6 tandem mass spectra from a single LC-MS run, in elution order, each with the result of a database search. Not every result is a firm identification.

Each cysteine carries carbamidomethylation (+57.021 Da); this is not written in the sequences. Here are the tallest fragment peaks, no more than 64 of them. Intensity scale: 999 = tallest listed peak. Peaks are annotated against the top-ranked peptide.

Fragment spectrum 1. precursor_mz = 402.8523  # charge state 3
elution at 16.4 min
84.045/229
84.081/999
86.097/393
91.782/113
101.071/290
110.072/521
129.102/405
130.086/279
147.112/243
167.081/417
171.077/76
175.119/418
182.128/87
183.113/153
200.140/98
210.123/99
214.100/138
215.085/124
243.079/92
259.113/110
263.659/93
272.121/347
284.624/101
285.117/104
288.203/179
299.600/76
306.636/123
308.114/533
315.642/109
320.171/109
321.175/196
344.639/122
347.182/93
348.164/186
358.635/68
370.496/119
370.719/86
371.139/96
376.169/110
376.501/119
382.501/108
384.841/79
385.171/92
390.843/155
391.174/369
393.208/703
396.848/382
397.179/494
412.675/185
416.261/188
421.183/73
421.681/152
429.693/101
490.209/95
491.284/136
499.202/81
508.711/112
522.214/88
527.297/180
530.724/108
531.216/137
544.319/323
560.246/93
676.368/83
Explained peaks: 147.112 y1, 321.175 y3, 491.284 y5, 421.681 y8++, 490.209 y9++, 308.114 b5++, 358.635 b6++, 530.724 b10++, 129.102 y1-H2O, 130.086 y1-NH3, 412.675 y8-H2O++, 210.123 b2-H2O, 347.182 b3-H2O, 348.164 b3-NH3, 299.600 b5-NH3++, 522.214 b10-NH3++, 101.071 a1, 200.140 a2, 396.848 precursor-H2O+++, 397.179 precursor-NH3+++, 84.045 immonium Q-NH3, 84.081 immonium K-NH3, 86.097 immonium L/I, 110.072 immonium H
Assignment: QVHPDTGISSK, carrying a calcium ion in place of two protons (+37.947 Da) at an undetermined site (90%)

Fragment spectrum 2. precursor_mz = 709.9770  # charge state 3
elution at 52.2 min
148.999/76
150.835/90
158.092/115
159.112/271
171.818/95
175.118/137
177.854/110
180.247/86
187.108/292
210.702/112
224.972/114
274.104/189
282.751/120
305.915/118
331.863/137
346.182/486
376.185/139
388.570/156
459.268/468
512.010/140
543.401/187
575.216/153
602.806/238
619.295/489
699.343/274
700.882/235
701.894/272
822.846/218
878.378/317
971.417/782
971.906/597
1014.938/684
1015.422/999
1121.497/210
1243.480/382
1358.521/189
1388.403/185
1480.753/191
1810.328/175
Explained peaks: 175.118 y1, 346.182 y4, 459.268 y5, 619.295 y6, 1243.480 y11, 1358.521 y12, 878.378 y15++, 971.417 y17++, 1014.938 y18++, 187.108 b2, 158.092 y1-NH3, 159.112 a2, 274.104 SGE internal
Assignment: VSGELQRN(+0.98)GYDCECLGGGR (90%)
Modifications: deamidation on N8
Formula: C84H134N28O33S2

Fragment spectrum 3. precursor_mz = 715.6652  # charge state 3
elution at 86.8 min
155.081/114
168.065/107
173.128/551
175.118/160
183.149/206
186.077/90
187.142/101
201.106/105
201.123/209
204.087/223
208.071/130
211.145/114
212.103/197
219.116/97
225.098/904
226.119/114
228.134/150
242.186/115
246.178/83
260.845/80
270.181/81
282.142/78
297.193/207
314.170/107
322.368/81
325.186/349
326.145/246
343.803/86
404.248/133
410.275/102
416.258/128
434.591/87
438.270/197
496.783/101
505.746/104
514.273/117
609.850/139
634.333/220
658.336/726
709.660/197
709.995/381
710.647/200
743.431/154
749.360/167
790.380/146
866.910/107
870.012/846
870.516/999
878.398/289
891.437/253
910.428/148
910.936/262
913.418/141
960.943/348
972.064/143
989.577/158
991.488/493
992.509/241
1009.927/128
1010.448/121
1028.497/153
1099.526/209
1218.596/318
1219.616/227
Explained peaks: 175.118 y1, 416.258 y3, 790.380 y6, 891.437 y7, 1028.497 y8, 1099.526 y9, 866.910 y16++, 910.428 y17++, 960.943 y18++, 225.098 b2, 326.145 b3, 505.746 y8-H2O++, 709.660 precursor-H2O+++, 709.995 precursor-NH3+++, 910.936 y17++ M+1
Assignment: SHTSGSAAEAFAHTMQDLQR (90%)
Modifications: none
Formula: C88H137N29O32S
Cleavage: one end was not made by the enzyme

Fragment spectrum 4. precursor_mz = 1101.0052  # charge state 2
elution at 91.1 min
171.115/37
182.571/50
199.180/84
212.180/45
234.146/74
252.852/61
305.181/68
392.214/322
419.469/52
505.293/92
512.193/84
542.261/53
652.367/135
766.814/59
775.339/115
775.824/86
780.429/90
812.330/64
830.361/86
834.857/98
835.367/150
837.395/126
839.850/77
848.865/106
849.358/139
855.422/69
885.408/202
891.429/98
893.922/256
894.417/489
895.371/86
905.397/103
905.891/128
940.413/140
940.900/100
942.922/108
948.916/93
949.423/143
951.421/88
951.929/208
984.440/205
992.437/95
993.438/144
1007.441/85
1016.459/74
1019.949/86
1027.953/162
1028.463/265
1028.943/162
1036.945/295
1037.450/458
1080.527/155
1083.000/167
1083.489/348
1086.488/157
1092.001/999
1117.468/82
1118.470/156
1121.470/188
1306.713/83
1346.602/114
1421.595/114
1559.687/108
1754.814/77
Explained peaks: 234.146 y2, 305.181 y3, 392.214 y4, 505.293 y5, 652.367 y6, 780.429 y7, 1080.527 y10, 1346.602 y12, 1559.687 y14, 893.922 y16++, 951.421 y17++, 171.115 b2, 855.422 b8, 1121.470 b10, 1421.595 b13, 885.408 y16-NH3++, 942.922 y17-NH3++, 1007.441 y18-NH3++, 512.193 b5-NH3, 837.395 b8-H2O, 1092.001 precursor-H2O++, 894.417 y16++ M+1
Assignment: LGEDNINVVEGNEQFISASK, carrying a calcium ion in place of two protons (+37.947 Da) at an undetermined site (90%)

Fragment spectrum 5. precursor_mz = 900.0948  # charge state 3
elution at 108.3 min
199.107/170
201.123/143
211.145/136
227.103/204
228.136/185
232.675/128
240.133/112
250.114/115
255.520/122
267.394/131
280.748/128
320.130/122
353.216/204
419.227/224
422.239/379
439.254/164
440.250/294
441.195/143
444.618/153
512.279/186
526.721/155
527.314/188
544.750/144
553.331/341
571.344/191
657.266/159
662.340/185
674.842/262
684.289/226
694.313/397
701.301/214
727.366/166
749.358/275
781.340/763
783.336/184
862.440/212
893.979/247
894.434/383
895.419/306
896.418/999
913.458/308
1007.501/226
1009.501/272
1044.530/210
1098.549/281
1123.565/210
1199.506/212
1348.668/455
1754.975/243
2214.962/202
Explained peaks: 783.336 y7, 896.418 y8, 201.123 b2, 2214.962 b20-NH3
Assignment: LSPDAIP(+15.99)GKWASRDCMLGMEFSGR via the M+1 peak (30%) or LSPDAIPGKWASRDCM(+15.99)LGMEFSGR via the M+1 peak (15%)
The peaks do not settle the modification site.

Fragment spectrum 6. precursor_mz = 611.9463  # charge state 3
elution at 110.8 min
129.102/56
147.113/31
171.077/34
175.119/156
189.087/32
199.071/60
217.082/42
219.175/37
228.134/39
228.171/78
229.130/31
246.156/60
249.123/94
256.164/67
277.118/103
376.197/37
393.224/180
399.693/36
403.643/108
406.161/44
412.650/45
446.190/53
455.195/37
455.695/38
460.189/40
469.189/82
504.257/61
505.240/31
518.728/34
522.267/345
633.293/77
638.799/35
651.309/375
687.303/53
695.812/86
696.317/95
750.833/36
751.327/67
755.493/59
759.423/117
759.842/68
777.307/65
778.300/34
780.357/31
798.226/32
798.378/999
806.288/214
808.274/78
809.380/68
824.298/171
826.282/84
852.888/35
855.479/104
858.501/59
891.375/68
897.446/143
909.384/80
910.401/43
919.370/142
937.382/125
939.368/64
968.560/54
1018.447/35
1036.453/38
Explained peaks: 175.119 y1, 246.156 y2, 393.224 y3, 522.267 y4, 651.309 y5, 798.378 y6, 399.693 y6++, 897.446 y7, 695.812 y11++, 759.842 y12++, 809.380 y13++, 852.888 y14++, 217.082 b2, 824.298 b7, 937.382 b8, 1036.453 b9, 229.130 y2-NH3, 376.197 y3-NH3, 504.257 y4-H2O, 505.240 y4-NH3, 633.293 y5-H2O, 687.303 y11-NH3++, 750.833 y12-H2O++, 751.327 y12-NH3++, 199.071 b2-H2O, 806.288 b7-H2O, 919.370 b8-H2O, 1018.447 b9-H2O, 189.087 a2, 228.134 VQ internal, 249.123 FE-CO internal, 277.118 FE internal, 406.161 FEE internal, 696.317 y11++ M+1
Assignment: ESVQDENLVFEEFAR plus a sodium ion in place of a proton (+21.982 Da), site not determined (90%)

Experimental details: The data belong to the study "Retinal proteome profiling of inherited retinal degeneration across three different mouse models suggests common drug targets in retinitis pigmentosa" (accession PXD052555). Sample species: Mus musculus. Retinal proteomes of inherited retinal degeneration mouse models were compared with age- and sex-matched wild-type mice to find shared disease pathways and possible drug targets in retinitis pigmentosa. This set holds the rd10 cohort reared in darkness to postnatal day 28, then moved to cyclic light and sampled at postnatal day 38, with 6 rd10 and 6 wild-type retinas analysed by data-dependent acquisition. Experimental condition: material: retina; genotype: wild type; health: healthy; time: postnatal day 38; setting: dark rearing to postnatal day 28, then cyclic light rearing for 9 days; sex: male. Enzyme: trypsin. The peptide ions were fragmented by HCD; the mass spectrometer was Q Exactive.